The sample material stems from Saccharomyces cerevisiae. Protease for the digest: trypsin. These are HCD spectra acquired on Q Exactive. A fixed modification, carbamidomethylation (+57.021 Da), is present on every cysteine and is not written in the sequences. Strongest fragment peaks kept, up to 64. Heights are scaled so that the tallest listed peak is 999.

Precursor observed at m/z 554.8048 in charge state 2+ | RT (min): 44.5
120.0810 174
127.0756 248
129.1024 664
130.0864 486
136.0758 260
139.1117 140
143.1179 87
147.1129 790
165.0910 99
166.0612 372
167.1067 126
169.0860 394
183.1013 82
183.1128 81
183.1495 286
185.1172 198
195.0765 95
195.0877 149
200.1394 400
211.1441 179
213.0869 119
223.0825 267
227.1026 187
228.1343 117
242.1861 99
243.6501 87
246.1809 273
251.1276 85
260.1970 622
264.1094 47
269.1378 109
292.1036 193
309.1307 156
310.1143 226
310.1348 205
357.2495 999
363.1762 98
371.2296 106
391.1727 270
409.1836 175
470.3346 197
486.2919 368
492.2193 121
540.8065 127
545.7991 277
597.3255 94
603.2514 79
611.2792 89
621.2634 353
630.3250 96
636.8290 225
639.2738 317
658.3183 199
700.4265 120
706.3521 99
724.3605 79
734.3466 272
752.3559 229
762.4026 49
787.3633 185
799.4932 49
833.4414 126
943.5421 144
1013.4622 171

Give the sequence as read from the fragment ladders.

For precursor m/z 554.8048 and charge 2+: neutral mass 1107.595 Da.

From a start of water plus a proton (19.018), the y ions read from the C-terminal end:
y1 147.1129: +128.0951 = K
y2 260.1970: +113.0841 = L/I
y3 357.2495: +97.0525 = P
y4 470.3346: +113.0851 = L/I
y6 700.4265: +230.0919 = a gap consistent with E + T, or M + V
y7 799.4932: +99.0667 = V
y9 943.5421: +144.0489 = a gap consistent with G + S
From the last y ion up to MH+: 165.06 = H with the terminal +27.99

b series, read from the N-terminus, beginning at a proton (1.007):
b1 166.0612: +165.0539 = H with the terminal +27.99
b2 223.0825: +57.0213 = G
b3 310.1143: +87.0318 = S
b4 409.1836: +99.0693 = V
b6 639.2738: +230.0902 = a gap consistent with E + T, or M + V
b7 752.3559: +113.0821 = L/I
Remaining mass between the last b ion and MH+ - H2O: 338.24 = a gap of unknown composition

So far the sequence reads (+27.99)-HGSV{230.0902}LPLK, with masses in place of the unread parts. I and L are not distinguished.

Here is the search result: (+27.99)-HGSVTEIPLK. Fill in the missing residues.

230.0902 Da is TE, whose residues add up to 230.090.
Total: 1107.592 Da calculated, 1107.595 Da from the precursor.

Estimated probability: 90%
Peak labels:
y1-H2O	129.10
y1-NH3	130.09
y1	147.11
b1	166.06
int(IP-CO)	183.15
a2	195.09
int(IP)	211.14
b2	223.08
y2-H2O	242.19
y2	260.20
b3-H2O	292.10
b3	310.11
y3	357.25
b4-H2O	391.17
b4	409.18
y4	470.33
b5-H2O	492.22
precursor-H2O++	545.80
a6	611.28
b6-H2O	621.26
b6	639.27
y6	700.43
a7	724.36
b7-H2O	734.35
b7	752.36
y7	799.49
y9	943.54